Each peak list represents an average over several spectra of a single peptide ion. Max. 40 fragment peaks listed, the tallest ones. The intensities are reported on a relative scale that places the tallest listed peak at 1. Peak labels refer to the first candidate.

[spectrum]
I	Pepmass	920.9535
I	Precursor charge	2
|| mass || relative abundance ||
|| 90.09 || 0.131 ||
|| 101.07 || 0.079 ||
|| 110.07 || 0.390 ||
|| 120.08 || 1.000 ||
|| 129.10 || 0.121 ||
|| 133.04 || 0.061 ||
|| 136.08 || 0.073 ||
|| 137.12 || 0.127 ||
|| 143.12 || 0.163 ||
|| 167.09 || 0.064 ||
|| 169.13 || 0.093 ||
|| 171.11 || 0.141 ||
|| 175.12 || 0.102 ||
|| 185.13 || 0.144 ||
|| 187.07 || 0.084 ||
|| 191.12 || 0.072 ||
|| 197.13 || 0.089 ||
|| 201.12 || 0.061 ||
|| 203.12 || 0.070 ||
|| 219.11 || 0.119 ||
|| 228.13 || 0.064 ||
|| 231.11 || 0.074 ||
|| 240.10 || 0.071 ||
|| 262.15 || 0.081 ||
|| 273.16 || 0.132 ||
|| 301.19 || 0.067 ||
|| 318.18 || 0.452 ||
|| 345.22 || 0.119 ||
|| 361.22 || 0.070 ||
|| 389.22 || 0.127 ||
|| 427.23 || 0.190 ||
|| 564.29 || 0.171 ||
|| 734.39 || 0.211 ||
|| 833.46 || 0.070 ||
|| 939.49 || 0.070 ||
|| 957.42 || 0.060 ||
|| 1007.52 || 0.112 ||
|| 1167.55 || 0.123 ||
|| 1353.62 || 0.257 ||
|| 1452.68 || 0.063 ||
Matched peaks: 120.08 -> imm. F | 318.18 -> b3 | 110.07 -> imm. H | 1353.62 -> y13 | 734.39 -> y7 | 427.23 -> y4 | 564.29 -> y5 | 143.12 -> a2 | 185.13 -> y1 | 171.11 -> b2 | 389.22 -> b4 | 1167.55 -> y11 | 219.11 -> int. FA | 1007.52 -> y10 | 187.07 -> int. GE | 191.12 -> int. FA-CO | 361.22 -> a4 | 833.46 -> y8 | 228.13 -> int. AVG | 1452.68 -> y14 | 133.04 -> imm. C(cam)
Proposed peptides:
1. GLFAVGEC(+57.02)SSVGLHGANR(+10.01) | secure
Calculated monoisotopic mass: 1839.8925 Da
Protein match: Fumarate reductase flavoprotein subunit (frdA, P00363)
Residues: 374-391
Organism: Escherichia coli
Residues the ladder does not order: G1-L2, G6-E7, G12-L13, G15-N17

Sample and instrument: Taxonomy: Escherichia coli. The technique used to fragment the peptides was HCD.